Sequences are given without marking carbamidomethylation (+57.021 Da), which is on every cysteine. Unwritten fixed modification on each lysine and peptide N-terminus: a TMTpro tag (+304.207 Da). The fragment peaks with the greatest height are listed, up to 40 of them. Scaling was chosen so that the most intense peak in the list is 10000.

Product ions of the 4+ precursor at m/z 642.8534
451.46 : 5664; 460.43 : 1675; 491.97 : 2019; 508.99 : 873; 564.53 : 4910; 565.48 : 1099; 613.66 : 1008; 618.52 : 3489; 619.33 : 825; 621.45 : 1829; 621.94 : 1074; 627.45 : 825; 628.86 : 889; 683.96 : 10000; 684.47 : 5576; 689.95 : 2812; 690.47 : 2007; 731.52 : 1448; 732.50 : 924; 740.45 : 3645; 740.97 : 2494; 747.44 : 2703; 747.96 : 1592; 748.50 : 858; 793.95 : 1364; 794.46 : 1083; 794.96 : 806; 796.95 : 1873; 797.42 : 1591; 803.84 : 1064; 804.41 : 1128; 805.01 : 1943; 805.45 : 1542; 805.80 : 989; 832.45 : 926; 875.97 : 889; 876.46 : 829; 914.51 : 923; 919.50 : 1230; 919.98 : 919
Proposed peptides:
1. EALLSSAVDHGSDEVKFR, probability 99%
Modified residues: only the fixed ones; Chemical formula: C100[13C]14H184N26[15N]4O36; Bond coverage: 8 of 17; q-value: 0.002; Source protein: T-complex protein 1 subunit beta (CCT2, P78371); Protein positions: 139-156; Taxon: Homo sapiens; Precursor neutral mass: 2567.384 Da; Order not fixed by the main ion series: E1-L3, H10-D13, E14-R18
Explained peaks:
b11-H2O++	683.96
b3	618.52
y9++	689.95
y10++	747.44
y5++	491.97
y11++	796.95
b4	731.52
b13++	793.95
y14++	919.50
y12++	832.45
y13++	875.97
b3 13C	619.33

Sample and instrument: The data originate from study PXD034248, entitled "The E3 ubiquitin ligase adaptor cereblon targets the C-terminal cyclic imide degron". Source organism: Homo sapiens. For digestion, trypsin was used. Fragmentation by CID. Fragment masses are of low resolution, good to about 0.5 m/z.